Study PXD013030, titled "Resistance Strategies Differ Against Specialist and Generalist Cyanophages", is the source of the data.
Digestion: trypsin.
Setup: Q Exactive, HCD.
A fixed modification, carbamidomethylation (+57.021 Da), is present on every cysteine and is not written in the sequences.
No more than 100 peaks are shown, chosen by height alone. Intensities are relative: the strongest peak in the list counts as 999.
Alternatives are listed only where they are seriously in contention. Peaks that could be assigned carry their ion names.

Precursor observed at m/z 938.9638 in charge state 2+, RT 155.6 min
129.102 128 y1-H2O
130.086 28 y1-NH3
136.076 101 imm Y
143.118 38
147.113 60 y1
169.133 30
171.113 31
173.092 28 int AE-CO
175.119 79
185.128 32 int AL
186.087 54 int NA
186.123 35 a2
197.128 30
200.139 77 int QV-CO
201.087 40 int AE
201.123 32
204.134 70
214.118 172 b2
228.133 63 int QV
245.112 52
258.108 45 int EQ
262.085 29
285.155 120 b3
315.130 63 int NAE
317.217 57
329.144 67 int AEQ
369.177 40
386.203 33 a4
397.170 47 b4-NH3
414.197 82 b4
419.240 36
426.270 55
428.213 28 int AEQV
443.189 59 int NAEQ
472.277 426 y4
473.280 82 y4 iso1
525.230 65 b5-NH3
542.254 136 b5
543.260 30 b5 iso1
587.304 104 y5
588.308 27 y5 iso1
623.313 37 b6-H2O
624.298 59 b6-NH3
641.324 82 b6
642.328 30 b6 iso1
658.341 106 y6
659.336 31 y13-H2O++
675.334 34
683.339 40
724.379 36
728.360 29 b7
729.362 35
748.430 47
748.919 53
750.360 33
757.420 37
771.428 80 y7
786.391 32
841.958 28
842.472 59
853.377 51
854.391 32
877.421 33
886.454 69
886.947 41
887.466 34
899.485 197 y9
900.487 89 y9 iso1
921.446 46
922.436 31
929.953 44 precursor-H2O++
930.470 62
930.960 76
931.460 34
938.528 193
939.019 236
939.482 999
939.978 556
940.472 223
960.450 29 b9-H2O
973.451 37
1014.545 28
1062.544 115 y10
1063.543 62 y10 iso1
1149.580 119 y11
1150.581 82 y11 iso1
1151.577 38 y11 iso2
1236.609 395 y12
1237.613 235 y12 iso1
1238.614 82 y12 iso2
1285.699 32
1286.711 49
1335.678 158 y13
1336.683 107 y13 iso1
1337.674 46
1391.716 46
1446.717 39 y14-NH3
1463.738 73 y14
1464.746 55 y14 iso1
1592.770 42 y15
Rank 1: VNAEQVSSYGALADPS(+27.99)LK (prob. 85%)
Chemical formula: C81H129N21O30
Monoisotopic mass: 1875.9214 Da
Precursor error: -4.5 ppm
Cleavages seen: 13 of 17
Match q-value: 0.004
Order not fixed by the main ion series: V1-N2, G10-A11, P15-L17